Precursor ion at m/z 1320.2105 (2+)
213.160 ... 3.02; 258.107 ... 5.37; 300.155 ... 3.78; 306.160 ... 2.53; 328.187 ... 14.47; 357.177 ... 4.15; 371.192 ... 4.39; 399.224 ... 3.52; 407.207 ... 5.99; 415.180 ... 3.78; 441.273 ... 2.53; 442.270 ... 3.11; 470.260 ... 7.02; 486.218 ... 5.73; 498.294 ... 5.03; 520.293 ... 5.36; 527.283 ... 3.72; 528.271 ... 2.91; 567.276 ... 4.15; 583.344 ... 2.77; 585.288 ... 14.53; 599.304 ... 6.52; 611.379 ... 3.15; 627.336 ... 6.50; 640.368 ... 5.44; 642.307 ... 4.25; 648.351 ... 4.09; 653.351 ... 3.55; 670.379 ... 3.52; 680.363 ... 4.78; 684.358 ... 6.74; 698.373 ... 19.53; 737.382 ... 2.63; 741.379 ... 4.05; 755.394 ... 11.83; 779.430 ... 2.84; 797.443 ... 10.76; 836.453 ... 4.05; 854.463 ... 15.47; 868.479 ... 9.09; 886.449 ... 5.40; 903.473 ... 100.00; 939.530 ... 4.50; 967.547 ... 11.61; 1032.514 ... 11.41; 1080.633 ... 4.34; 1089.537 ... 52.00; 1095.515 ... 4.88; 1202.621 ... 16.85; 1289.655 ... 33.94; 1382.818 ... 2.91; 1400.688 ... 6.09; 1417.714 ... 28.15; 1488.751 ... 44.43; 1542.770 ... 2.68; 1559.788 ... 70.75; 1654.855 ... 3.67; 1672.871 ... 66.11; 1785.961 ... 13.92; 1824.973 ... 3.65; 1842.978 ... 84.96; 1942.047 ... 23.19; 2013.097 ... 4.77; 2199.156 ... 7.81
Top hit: LVDIGEAVGIIAAQSIGEPGTQLTMR
Probability: 0.99
Formula: C114H195N31O38S | Calculated mass: 2638.4000 Da | Error: +2.4 ppm | Protein: DNA-directed RNA polymerase subunit beta' (rpoC, A0ABY3Z3N9) | Residues: 982-1007
Peak annotations: 213.160 (b2) | 258.107 (int(GEA)) | 300.155 (int(IGE)) | 306.160 (y2) | 328.187 (b3) | 357.177 (int(GEAV)) | 371.192 (int(IGEA)) | 407.207 (y3) | 415.180 (int(DIGE)) | 441.273 (b4) | 498.294 (b5) | 520.293 (y4) | 627.336 (b6) | 648.351 (y5) | 670.379 (a7) | 680.363 (b7-H2O) | 698.373 (b7) | 779.430 (b8-H2O) | 797.443 (b8) | 836.453 (b9-H2O) | 854.463 (b9) | 886.449 (y8-NH3) | 903.473 (y8) | 967.547 (b10) | 1032.514 (y9) | 1080.633 (b11) | 1089.537 (y10) | 1202.621 (y11) | 1289.655 (y12) | 1400.688 (y13-NH3) | 1417.714 (y13) | 1488.751 (y14) | 1542.770 (y15-NH3) | 1559.788 (y15) | 1654.855 (y16-H2O) | 1672.871 (y16) | 1785.961 (y17) | 1824.973 (y18-H2O) | 1842.978 (y18) | 1942.047 (y19) | 2013.097 (y20) | 2199.156 (y22)

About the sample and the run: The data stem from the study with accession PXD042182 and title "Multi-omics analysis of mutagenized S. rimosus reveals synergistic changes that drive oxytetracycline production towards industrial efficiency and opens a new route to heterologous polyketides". Sample: Streptomyces rimosus subsp. rimosus. Sample details: material: cells. Proteolytic enzyme: trypsin. Instrument for these spectra: Q Exactive HF. Fragment peaks have been charge-reduced to 1+ wherever their charge could be determined.